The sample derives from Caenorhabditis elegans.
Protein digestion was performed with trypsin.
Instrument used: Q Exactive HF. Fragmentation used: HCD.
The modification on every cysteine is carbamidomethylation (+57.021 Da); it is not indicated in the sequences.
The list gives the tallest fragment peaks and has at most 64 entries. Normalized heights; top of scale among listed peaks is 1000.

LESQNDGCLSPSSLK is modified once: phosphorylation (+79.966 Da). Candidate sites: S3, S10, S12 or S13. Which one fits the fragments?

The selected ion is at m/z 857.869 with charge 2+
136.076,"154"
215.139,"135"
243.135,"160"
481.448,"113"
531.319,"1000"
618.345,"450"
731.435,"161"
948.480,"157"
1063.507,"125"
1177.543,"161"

The ions y6 at 618.345, y7 at 731.435 and y11 at 1177.543 fit S3 and not S10. ion(s): y5 at 531.319, y6 at 618.345 and y7 at 731.435 | fits: S3 | does not fit: S12. y5 at 531.319, y6 at 618.345 and y7 at 731.435 will fit S3 but will not fit S13. Localized to S3: LES(ph)QNDGCLSPSSLK.

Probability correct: 99%
Matched peaks:
* 215.139 = a2
* 243.135 = b2
* 531.319 = y5
* 618.345 = y6
* 731.435 = y7
* 948.480 = y9
* 1063.507 = y10
* 1177.543 = y11